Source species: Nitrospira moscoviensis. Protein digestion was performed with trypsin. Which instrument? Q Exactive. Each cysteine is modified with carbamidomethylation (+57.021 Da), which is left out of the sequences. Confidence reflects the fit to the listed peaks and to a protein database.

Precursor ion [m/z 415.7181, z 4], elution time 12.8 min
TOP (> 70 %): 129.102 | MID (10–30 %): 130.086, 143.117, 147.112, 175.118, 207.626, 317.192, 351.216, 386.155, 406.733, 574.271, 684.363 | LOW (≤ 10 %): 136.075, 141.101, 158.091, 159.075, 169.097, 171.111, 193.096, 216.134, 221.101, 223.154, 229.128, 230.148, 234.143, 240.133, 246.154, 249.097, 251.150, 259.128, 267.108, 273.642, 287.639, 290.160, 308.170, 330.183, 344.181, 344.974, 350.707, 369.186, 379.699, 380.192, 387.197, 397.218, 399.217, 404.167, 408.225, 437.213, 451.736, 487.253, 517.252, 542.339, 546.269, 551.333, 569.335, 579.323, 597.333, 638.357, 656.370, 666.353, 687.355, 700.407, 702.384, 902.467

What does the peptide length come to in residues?
Peptide length = 16 residues.

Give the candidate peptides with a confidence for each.
1. GLHEHLASN(deam)GTKPAAR (very high)

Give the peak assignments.
y1 at 175.118, y2 at 246.154, y3 at 317.192, y4²⁺ at 207.626, y5 at 542.339, y7 at 700.407, y7²⁺ at 350.707, y7³⁺ at 234.143, y8²⁺ at 408.225, y9 at 902.467, y9²⁺ at 451.736, y10²⁺ at 487.253, b2 at 171.111, b3 at 308.170, b4 at 437.213, b5 at 574.271, b5²⁺ at 287.639, b6 at 687.355, b6²⁺ at 344.181, b7²⁺ at 379.699, y1-NH3 at 158.091, y2-NH3 at 229.128, y4-NH3 at 397.218, y8-H2O²⁺ at 399.217, b3-H2O at 290.160, a2 at 143.117, int PAA at 240.133, int LHE at 380.192, int HEH-H2O at 386.155, int HEH at 404.167, int LHEH at 517.252

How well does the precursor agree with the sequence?
Compared with the calculated m/z (415.7195), the error amounts to -3.4 ppm.

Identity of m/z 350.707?
Ion: y7²⁺. m/z: 350.707. Corresponds to the last 7 residues (GTKPAAR), charge 2+.

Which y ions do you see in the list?
y1, y2, y3, y4, y5, y7, y8, y9 and y10.